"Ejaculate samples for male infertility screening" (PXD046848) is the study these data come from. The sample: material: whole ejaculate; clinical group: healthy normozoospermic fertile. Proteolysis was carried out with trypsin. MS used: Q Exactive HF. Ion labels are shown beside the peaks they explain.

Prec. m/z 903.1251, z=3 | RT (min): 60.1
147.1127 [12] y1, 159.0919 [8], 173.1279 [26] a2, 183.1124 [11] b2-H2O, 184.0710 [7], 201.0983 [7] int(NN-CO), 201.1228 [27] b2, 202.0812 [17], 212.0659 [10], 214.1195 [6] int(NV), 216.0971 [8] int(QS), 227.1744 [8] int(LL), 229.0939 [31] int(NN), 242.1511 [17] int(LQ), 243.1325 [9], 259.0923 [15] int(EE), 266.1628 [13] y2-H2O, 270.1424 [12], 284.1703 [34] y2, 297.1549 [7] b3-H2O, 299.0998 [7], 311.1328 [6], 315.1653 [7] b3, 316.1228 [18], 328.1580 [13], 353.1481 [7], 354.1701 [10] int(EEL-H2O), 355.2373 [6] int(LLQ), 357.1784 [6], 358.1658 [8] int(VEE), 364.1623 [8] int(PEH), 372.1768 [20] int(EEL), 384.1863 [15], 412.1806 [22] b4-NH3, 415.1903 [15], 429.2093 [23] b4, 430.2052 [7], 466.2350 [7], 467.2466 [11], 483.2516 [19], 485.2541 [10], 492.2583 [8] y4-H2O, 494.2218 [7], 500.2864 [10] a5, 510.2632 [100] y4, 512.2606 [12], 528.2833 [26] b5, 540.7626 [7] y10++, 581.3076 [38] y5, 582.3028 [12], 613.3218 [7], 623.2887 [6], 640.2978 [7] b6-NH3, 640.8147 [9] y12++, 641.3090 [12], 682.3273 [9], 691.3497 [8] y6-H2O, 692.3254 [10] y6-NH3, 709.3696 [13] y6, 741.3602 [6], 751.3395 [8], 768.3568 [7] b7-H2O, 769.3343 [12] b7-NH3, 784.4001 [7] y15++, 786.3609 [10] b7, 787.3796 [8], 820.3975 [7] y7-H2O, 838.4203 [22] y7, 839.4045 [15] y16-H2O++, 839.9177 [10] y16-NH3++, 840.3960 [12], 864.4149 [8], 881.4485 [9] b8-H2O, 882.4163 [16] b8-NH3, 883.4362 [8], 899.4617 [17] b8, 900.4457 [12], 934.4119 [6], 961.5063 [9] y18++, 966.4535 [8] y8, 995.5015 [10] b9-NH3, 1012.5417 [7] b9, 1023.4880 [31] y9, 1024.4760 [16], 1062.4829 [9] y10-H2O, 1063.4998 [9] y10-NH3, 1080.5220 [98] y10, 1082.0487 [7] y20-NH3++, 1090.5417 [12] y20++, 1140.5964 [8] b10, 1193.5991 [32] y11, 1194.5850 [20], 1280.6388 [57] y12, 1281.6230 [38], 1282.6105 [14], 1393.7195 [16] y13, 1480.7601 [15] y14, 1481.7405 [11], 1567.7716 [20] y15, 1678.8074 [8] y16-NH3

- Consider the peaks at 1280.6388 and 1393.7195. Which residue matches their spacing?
  A residue mass of 113.0841, that of leucine or isoleucine (L/I), matches the observed gap of 113.0807.

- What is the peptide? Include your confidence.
  LSNNVEELLQSSLSLGGQEQAPEHK (99%)

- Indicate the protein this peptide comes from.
  Acrosin-binding protein (ACRBP, Q8NEB7), residues 172 to 196.